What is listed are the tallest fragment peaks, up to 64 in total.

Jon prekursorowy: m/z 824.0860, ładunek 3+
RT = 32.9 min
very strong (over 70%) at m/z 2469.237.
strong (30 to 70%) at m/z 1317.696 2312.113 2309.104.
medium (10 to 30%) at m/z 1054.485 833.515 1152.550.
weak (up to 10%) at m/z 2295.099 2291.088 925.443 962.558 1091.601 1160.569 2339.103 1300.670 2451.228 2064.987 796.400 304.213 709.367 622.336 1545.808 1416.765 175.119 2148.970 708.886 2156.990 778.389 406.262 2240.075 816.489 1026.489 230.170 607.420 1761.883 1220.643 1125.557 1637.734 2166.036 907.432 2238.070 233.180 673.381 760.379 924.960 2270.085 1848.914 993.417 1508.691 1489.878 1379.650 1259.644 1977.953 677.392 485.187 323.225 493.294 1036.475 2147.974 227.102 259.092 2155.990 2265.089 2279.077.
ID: [TMTpro]-TSESSEEVPEEEPEK[TMTpro]R
Confidence: secure, 99%
Modified residues: a TMTpro tag on the N-terminus and a TMTpro tag on K15 | Explained intensity: 40% | Bond coverage: 14 of 15 | From protein: Family with sequence similarity 169, member A (Fam169a, A0A8I6G2A6) | Species: Rattus norvegicus | Order not fixed by the main ion series: P13-E14
Assignments:
175.12 y(1)
607.42 y(2)
304.21 y(2)²⁺
833.52 y(4)
962.56 y(5)
1091.60 y(6)
1220.64 y(7)
1317.70 y(8)
1416.77 y(9)
708.89 y(9)²⁺
1545.81 y(10)
1761.88 y(12)
1848.91 y(13)
924.96 y(13)²⁺
1977.95 y(14)
2064.99 y(15)
406.26 b(1)
493.29 b(2)
622.34 b(3)
709.37 b(4)
796.40 b(5)
925.44 b(6)
1054.49 b(7)
1379.65 b(10)
1508.69 b(11)
1637.73 b(12)
816.49 y(4)-NH3
1300.67 y(8)-NH3
778.39 b(5)-H2O
907.43 b(6)-H2O
1036.48 b(7)-H2O
1026.49 a(7)
485.19 int. PEEE

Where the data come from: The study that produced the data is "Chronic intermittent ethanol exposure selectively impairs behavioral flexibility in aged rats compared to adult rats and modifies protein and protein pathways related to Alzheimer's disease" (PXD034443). Sample origin: Rattus norvegicus. Sample conditions: material: hippocampus; time: aged (70 weeks old at start); tmt mix: ethanol gavage and water gavage rats; fraction: 24. The proteins had been digested by trypsin. Acquired on Q Exactive HF.